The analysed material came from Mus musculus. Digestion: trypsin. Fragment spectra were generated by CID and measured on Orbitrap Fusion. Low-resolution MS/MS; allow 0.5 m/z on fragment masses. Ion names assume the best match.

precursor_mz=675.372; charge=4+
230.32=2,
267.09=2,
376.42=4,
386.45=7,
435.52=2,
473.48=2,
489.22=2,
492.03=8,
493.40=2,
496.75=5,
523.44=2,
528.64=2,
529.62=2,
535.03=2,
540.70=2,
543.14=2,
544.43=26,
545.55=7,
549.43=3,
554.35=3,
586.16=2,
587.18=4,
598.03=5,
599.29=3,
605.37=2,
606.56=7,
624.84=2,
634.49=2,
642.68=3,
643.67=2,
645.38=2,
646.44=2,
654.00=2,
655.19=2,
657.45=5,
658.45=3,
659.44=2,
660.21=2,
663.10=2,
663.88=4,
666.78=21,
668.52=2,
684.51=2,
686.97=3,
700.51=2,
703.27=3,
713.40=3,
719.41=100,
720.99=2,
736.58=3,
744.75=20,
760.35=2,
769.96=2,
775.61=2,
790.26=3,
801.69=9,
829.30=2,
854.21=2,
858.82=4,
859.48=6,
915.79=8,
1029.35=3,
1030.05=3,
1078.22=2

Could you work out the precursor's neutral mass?
A neutral mass of 2697.459 Da follows from (m/z − 1.00728) × 4.

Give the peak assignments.
m/z 744.75: y10++
m/z 801.69: y11++ +N
m/z 915.79: y13++ +ID
m/z 719.41: y16+++ +PPM
m/z 544.43: b2 +WK(+229.16)
m/z 492.03: b6++
m/z 549.43: b7++ +D
m/z 545.55: b2 isotope

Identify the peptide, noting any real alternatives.
WK(+229.16)PPMIDNPNYQGIWK(+229.16)PR 0.99